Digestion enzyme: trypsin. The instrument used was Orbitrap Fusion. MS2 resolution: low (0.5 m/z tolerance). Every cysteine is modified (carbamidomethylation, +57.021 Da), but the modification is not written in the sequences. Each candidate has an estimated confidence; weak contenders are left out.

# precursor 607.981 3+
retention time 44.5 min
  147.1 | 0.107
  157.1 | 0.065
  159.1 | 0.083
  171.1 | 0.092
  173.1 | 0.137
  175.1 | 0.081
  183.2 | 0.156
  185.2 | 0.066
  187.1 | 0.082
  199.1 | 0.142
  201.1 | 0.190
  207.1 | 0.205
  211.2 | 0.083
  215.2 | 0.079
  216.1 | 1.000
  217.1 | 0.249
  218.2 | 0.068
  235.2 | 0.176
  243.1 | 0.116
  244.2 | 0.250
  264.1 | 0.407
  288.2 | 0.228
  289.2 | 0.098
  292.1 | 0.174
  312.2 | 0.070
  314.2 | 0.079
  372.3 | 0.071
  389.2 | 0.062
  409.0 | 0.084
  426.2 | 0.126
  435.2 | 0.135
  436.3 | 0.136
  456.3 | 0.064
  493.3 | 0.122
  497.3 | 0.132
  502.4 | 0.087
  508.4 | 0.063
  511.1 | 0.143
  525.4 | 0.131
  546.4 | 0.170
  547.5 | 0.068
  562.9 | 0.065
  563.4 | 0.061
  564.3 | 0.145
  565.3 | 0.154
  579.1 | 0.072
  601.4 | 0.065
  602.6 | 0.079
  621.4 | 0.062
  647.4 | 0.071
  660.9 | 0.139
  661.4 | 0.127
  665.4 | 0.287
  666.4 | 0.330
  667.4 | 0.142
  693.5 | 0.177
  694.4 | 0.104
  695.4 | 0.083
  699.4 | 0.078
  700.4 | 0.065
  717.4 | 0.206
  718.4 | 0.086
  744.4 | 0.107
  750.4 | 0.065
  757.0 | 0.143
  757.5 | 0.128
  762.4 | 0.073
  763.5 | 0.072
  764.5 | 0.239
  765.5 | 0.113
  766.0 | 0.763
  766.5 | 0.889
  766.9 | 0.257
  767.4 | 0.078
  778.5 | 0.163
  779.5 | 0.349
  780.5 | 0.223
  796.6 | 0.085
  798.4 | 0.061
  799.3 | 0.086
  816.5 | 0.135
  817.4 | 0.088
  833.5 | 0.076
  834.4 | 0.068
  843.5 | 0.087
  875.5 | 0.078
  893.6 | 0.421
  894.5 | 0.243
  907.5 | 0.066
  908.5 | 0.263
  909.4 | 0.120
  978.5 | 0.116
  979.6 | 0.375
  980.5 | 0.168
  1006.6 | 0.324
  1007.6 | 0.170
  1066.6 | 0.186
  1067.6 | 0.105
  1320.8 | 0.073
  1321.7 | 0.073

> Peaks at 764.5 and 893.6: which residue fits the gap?
Delta = 129.1; match: glutamate (E) (residue mass 129.0).

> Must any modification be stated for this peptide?
No modifications to list.

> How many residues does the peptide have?
The peptide is 16 residues long.

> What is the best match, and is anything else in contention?
CMPLTNVIEAFSSKPK
Certainty: 0.99

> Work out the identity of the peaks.
147.1 is y1; 244.2 is y2; 264.1 is a2; 292.1 is b2; 372.3 is y3; 389.2 is b3; 456.3 is b8-H2O++; 502.4 is b4; 546.4 is y5; 547.5 is y5 isotope; 565.3 is b10++; 660.9 is y12++; 693.5 is y6; 694.4 is y6 isotope; 699.4 is b6-H2O; 717.4 is b6; 718.4 is b6 isotope; 764.5 is y7; 765.5 is y7 isotope; 766.0 is y14++; 798.4 is b7-H2O; 816.5 is b7; 817.4 is b7 isotope; 893.6 is y8; 894.5 is y8 isotope; 1006.6 is y9; 1007.6 is y9 isotope; 1320.8 is y12; 1321.7 is y12 isotope

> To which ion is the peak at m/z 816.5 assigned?
Ion: b7. m/z: 816.5. Corresponds to the first 7 residues (CMPLTNV), charge 1+.

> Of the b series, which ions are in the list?
b2, b3, b4, b6, b7 and b10.

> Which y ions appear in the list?
y1, y2, y3, y5, y6, y7, y8, y9, y12 and y14.